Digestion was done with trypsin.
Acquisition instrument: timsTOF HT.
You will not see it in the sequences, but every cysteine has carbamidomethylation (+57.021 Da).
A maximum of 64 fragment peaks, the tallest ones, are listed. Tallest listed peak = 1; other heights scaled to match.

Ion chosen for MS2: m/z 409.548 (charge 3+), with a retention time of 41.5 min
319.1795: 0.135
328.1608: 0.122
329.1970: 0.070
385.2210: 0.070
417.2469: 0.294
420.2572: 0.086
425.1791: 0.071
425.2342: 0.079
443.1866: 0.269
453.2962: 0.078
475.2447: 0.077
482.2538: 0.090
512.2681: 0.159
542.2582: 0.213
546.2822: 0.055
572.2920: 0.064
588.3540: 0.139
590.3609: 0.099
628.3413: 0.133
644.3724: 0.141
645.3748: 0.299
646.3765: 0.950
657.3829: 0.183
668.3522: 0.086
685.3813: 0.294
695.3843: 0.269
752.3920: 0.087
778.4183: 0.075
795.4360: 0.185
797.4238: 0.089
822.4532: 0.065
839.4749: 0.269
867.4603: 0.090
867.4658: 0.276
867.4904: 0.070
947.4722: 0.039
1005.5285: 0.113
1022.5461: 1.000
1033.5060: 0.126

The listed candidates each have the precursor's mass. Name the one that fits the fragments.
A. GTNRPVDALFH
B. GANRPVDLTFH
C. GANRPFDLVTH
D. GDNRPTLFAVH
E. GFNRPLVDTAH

E fits best. b and y ions matched in the spectrum: 0 for A, 0 for B, 0 for C, 0 for D and 8 for E.

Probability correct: 0.99
Fragment ions:
mz,ion
328.1608,y3
425.1791,y4-H2O
443.1866,y4
475.2447,b4
542.2582,y5
572.2920,b5
657.3829,a6
668.3522,b6-NH3
685.3813,b6
752.3920,y7
1005.5285,y9-NH3
1022.5461,y9